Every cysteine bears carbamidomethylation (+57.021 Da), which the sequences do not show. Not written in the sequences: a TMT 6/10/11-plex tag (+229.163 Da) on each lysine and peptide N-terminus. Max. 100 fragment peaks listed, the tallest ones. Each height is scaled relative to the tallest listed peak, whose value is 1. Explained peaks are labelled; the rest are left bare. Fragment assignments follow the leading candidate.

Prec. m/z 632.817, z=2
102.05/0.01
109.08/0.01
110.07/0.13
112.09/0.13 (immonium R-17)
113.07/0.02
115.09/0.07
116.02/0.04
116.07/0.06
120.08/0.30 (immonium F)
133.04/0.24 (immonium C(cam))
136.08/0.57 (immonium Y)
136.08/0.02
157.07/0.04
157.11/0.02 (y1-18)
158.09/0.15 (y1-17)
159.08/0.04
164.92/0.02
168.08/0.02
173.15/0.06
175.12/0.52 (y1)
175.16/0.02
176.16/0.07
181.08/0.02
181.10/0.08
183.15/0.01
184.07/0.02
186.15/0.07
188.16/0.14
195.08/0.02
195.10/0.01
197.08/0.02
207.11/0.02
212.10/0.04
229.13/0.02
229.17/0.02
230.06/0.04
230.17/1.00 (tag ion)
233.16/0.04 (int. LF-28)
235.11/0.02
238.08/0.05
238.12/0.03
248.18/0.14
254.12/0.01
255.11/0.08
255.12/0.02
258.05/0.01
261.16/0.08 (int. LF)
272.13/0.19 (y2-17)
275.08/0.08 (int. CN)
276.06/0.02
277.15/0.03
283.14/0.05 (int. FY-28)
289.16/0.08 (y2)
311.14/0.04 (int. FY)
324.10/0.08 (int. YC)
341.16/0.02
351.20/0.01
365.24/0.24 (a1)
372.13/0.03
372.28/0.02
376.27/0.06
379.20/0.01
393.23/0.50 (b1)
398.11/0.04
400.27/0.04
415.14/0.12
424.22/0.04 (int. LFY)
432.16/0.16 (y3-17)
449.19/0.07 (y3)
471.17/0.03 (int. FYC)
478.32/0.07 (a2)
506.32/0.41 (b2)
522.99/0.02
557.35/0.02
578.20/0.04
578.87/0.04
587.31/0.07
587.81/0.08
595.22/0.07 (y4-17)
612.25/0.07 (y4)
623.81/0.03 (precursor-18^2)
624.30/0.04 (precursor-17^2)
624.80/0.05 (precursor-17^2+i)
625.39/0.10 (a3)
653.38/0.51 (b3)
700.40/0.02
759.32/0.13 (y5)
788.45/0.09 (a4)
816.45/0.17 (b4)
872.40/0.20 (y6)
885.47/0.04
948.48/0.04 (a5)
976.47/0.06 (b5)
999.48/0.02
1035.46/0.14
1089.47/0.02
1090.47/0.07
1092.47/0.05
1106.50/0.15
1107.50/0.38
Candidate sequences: {"YLFYCNR": 0.99}
Chemical formula: C56[13C]4H86N13[15N]O14S | Monoisotopic mass: 1263.6273 Da | Intensity explained: 68% | Backbone bonds with an ion: 6 of 6 | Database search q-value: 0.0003 | Protein: E3 ubiquitin-protein ligase ARIH1 (Arih1, Q9Z1K5) | Measured neutral mass: 1263.619 Da | Order not shown by the fragments: none

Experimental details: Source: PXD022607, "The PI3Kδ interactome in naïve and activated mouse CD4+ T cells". Sample species: Mus musculus. The sample was digested using trypsin. Note that the data were acquired on Q Exactive Plus with HCD fragmentation.